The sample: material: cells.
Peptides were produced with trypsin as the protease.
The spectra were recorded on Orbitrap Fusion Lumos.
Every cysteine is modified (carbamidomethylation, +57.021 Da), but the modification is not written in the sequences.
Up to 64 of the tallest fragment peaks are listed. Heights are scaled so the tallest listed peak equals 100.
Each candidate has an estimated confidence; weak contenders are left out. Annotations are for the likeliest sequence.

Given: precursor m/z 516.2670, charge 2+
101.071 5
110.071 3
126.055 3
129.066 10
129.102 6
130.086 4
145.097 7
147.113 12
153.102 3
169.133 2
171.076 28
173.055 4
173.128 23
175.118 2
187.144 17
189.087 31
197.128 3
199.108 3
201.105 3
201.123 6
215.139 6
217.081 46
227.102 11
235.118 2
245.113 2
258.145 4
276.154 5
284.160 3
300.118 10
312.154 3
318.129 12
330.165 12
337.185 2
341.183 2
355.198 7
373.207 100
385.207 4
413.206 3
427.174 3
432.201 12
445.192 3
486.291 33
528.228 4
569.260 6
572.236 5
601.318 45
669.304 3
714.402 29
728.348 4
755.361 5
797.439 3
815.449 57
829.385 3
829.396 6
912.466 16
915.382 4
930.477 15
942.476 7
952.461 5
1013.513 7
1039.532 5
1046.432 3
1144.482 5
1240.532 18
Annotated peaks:
147.113  y1 +K
276.154  y2 +E
373.207  y3 +P
486.291  y4 +L
601.318  y5 +D
714.402  y6 +L
815.449  y7 +T
930.477  y8 +D
217.081  b2 +TD
318.129  b3 +T
129.102  y1-H2O
130.086  y1-NH3
258.145  y2-H2O
355.198  y3-H2O
797.439  y7-H2O
912.466  y8-H2O
300.118  b3-H2O
413.206  b4-H2O
528.228  b5-H2O
189.087  a2
187.144  int(TL-CO)
197.128  int(TL-H2O)
199.108  int(PE-CO)
215.139  int(TL)
227.102  int(PE)
312.154  int(DTL-H2O)
330.165  int(DTL)
445.192  int(DTLD)
Sequences that fit:
#1 TDTLDLPEK	99%
Modified residues: none; Calculated mass: 1030.5183 Da; Mass error: +1.2 ppm; Intensity explained: 70%; Backbone bonds with an ion: 8 of 8